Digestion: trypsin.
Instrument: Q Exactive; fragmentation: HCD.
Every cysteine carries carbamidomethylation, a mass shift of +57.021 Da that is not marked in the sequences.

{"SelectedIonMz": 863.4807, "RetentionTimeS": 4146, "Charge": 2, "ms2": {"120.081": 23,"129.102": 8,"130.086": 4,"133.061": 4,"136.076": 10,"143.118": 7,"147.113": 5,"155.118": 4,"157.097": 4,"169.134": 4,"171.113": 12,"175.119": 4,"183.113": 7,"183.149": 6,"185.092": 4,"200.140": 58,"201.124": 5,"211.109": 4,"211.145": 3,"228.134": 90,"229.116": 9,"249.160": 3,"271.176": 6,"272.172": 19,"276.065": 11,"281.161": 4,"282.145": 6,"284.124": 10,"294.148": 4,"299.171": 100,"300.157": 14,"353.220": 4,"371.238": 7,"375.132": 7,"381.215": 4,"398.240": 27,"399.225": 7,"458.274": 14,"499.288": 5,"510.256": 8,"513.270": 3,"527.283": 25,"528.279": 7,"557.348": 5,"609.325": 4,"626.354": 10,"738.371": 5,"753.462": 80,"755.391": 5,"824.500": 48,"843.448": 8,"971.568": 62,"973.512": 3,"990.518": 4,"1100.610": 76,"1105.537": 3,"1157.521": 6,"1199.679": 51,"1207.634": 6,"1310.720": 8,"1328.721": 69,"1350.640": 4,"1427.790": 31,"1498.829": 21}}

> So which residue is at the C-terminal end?
Arginine, symbol R.

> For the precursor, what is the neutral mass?
1724.947 Da, obtained as 2 × (m/z − 1.00728).

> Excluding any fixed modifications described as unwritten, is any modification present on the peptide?
Nope.

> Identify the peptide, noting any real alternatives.
NIAVEVEFAPVVSVPR
Conf.: very high

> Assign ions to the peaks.
y1 175.12, y2 272.17, y3 371.24, y4 458.27, y7 753.46, y8 824.50, y9 971.57, y10 1100.61, y11 1199.68, y12 1328.72, y13 1427.79, y14 1498.83, b2 228.13, b3 299.17, b4 398.24, b5 527.28, b6 626.35, b7 755.39, y12-H2O 1310.72, b2-NH3 211.11, b3-H2O 281.16, b3-NH3 282.15, b4-NH3 381.22, b5-NH3 510.26, b6-NH3 609.33, b7-NH3 738.37, a2 200.14, a3 271.18, a5 499.29, int(AV-CO) 143.12, int(AV) 171.11, int(VE-CO) 201.12, int(VE) 229.12, int(AVE) 300.16, int(AVEV) 399.23, imm. F 120.08